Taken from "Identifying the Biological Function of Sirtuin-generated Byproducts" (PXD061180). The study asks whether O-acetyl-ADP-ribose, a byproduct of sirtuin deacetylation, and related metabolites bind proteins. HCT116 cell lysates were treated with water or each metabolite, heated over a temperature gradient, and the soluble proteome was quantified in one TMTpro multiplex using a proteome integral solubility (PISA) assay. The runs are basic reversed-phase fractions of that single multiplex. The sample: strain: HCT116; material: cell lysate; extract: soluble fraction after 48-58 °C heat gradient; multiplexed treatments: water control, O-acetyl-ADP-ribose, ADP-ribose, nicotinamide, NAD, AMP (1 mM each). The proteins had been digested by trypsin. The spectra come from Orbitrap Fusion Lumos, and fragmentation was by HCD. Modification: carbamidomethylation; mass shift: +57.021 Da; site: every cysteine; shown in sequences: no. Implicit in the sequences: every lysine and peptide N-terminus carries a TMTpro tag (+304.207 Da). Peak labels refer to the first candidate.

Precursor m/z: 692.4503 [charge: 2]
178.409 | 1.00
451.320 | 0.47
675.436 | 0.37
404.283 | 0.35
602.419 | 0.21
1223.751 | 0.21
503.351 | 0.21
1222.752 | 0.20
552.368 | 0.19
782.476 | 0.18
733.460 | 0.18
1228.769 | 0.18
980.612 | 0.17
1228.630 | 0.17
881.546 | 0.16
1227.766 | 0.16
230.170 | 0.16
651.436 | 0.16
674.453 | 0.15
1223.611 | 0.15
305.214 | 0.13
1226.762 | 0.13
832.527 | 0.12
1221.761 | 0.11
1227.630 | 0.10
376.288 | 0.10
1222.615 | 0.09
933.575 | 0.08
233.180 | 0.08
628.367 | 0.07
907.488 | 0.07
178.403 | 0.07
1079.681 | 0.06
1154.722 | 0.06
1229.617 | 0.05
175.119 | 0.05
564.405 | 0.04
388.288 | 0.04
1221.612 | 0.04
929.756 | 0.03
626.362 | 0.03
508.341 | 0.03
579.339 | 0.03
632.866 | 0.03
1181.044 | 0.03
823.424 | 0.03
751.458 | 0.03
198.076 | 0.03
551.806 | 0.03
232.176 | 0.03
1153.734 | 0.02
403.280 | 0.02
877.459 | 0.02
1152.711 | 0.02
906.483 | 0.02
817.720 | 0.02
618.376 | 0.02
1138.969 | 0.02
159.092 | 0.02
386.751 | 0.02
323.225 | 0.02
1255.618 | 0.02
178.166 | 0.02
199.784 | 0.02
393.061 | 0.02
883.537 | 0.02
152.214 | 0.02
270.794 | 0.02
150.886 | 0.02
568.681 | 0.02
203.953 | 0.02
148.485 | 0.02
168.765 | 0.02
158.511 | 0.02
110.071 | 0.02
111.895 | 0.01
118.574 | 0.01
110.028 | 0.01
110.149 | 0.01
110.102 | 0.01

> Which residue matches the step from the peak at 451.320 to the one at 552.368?
The difference is 101.048, which corresponds to threonine (T), residue mass 101.048.

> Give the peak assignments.
451.320  y1+
552.368  y2+
651.436  y3+
782.476  y4+
881.546  y5+
980.612  y6+
404.283  b1+
503.351  b2+
602.419  b3+
733.460  b4+
832.527  b5+
933.575  b6+
376.288  a1+
305.214  intact tag

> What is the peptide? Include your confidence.
* VVVMVTK [99%]

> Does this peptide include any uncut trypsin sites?
There are none.

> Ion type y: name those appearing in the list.
y1, y2, y3, y4, y5 and y6.

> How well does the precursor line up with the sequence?
The computed m/z is 692.4481; the error is therefore +3.2 ppm.

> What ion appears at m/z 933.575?
For m/z 933.575, the assignment is b6+: the first 6 residues (VVVMVT), charge 1+.